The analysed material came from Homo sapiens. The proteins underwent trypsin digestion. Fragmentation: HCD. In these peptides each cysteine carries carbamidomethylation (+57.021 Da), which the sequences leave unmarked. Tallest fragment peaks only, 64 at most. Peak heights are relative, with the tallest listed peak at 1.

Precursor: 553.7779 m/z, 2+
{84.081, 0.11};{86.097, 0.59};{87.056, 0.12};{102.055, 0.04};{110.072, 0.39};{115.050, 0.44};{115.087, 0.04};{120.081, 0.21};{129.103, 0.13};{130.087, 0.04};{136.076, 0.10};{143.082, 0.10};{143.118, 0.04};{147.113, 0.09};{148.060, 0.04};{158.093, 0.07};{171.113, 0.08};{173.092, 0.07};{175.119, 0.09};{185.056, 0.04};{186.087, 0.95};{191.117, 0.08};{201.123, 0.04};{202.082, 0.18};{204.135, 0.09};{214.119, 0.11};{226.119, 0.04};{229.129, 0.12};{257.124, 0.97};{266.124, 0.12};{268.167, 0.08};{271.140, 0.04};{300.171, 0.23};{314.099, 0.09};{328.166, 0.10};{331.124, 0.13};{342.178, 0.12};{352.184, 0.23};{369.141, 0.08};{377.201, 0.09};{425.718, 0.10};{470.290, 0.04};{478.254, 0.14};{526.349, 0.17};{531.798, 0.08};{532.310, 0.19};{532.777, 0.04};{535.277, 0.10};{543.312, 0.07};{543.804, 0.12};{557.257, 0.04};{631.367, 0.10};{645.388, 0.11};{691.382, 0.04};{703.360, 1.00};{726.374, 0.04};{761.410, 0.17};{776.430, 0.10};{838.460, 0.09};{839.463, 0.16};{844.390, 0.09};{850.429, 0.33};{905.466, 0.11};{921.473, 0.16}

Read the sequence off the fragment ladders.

The neutral mass is 1105.541 Da for the 2+ precursor at m/z 553.7779.

We read the y series from the C-terminus, starting from water plus a proton (19.018):
y1 147.113: +128.095 = K
y3 377.201: +230.088 = perhaps E + T (order unknown)
y4 478.254: +101.053 = T
y6 703.360: +225.106 = perhaps P + Q (order unknown)
y7 850.429: +147.069 = F
y8 921.473: +71.044 = A
From the last y ion to the intact peptide (MH+): 185.08 = perhaps A + N, or G + Q (order unknown)

Beginning at a proton (1.007), read the b ions from the N-terminus:
b(n) 115.050: +114.043 = tentatively N, or G + G
b(n) 186.087: +71.037 = A
b(n) 257.124: +71.037 = A

Partial sequence: {114.043}AAF{225.106}T{230.088}K.

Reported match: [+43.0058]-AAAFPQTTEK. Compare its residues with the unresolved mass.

Gap 114.043 -> [+43.0058]-A (114.043)
Gap 225.106 -> PQ (225.111)
Gap 230.088 -> TE (230.090)
Total: 1105.540 Da calculated, 1105.541 Da from the precursor.

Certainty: secure, 99%
Explained peaks:
ion	m/z
y_1	147.113
y_3	377.201
y_4	478.254
y_6	703.360
y_6^2	352.184
y_7	850.429
y_7^2	425.718
y_8	921.473
b_1	115.050
b_2	186.087
b_3	257.124
y_1-18	129.103
y_1-17	130.087
a_1	87.056
a_2	158.093
a_3	229.129
internal-AA-28	115.087
internal-AA	143.082
internal-PQ	226.119
internal-PQTTE	557.257
K-17 immonium	84.081
E immonium	102.055
F immonium	120.081